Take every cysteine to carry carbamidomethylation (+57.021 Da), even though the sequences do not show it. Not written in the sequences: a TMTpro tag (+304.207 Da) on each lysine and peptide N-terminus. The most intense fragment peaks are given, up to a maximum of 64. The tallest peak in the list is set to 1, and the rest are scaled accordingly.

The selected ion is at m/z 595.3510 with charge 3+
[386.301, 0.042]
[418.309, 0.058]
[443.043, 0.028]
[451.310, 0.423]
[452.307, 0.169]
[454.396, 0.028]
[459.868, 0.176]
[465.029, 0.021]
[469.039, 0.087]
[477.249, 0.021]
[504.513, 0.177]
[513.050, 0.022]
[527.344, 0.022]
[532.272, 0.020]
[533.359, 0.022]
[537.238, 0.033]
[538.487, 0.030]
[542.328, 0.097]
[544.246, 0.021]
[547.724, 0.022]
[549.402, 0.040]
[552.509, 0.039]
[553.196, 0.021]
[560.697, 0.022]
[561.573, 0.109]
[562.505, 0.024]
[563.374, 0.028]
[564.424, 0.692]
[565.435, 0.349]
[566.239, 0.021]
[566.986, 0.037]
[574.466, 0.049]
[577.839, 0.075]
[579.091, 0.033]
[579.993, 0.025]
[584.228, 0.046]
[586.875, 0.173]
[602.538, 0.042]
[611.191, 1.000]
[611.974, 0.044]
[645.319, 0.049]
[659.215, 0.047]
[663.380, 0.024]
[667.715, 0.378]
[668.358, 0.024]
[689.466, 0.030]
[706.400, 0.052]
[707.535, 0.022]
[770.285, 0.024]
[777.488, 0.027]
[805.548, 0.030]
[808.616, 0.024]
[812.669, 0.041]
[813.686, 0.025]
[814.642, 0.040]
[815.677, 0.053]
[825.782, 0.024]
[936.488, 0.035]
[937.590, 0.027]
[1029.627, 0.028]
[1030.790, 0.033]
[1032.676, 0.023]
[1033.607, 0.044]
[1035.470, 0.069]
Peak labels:
564.424 → y2
451.310 → y1
565.435 → y2 iso1
452.307 → y1 iso1
418.309 → b1
706.400 → b4
936.488 → b6
777.488 → y4
Plausible peptides:
1. LNSSTEANVIK (almost certain, 99%)
Formula: C65[13C]14H136N16[15N]4O25; Calculated mass: 1783.0337 Da; Error: -1.4 ppm; Backbone bonds with an ion: 6 of 10; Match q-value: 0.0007; Protein: Nuclear receptor coactivator 7 (NCOA7, Q8NI08); Protein positions: 593-603; Precursor neutral mass: 1783.031 Da

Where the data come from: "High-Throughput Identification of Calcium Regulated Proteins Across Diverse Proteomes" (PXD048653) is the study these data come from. The sample was obtained from Homo sapiens. HEK293T lysate mixed with EGTA, CaCl2, MgCl2 or both, heated 42-62 °C, soluble fraction collected; reduced, alkylated, SP3 cleanup, LysC/trypsin digestion, TMTpro labelling, fractionation; Orbitrap Eclipse LC-MS/MS. Protein digestion was performed with trypsin. MS instrument: Orbitrap Eclipse | fragmentation: CID.